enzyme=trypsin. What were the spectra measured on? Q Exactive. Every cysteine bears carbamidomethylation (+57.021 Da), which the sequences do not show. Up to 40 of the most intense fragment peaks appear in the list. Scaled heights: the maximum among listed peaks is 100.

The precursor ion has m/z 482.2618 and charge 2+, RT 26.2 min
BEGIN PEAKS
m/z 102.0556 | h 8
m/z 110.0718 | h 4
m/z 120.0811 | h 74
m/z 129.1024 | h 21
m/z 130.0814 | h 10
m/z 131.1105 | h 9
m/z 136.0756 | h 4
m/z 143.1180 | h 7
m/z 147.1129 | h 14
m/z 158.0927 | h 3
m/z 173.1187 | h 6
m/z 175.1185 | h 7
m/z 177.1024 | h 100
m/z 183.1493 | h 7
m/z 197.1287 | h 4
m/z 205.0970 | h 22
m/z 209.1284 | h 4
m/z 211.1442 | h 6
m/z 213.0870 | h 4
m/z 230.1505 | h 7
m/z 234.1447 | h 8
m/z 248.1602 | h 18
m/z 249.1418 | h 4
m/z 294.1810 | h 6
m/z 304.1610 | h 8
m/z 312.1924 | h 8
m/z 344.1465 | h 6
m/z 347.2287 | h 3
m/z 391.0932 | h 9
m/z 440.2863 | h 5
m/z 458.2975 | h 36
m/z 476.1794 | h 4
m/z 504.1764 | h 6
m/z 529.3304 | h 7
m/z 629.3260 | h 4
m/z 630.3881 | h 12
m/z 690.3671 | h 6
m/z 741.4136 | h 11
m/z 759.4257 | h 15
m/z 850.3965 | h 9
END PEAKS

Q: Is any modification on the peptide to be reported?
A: No, none to report.

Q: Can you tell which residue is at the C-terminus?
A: Residue: lysine (K).

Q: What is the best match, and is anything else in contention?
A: GFETAPLTK [confident, 99%]

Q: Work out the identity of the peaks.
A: {"Imm-E": 102.0556, "Imm-F": 120.0811, "y1-H2O+": 129.1024, "y1+": 147.1129, "a2+": 177.1024, "int PL-CO": 183.1493, "b2+": 205.0970, "int PL": 211.1442, "y2-H2O+": 230.1505, "y2+": 248.1602, "int PLT-H2O": 294.1810, "int PLT": 312.1924, "y4-H2O+": 440.2863, "y4+": 458.2975, "y5+": 529.3304, "y6+": 630.3881, "y7-H2O+": 741.4136, "y7+": 759.4257}

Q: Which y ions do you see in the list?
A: y1, y2, y4, y5, y6 and y7.

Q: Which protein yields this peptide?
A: Rho guanine nucleotide exchange factor 6 (ARHGEF6, Q15052), residues 231 to 239.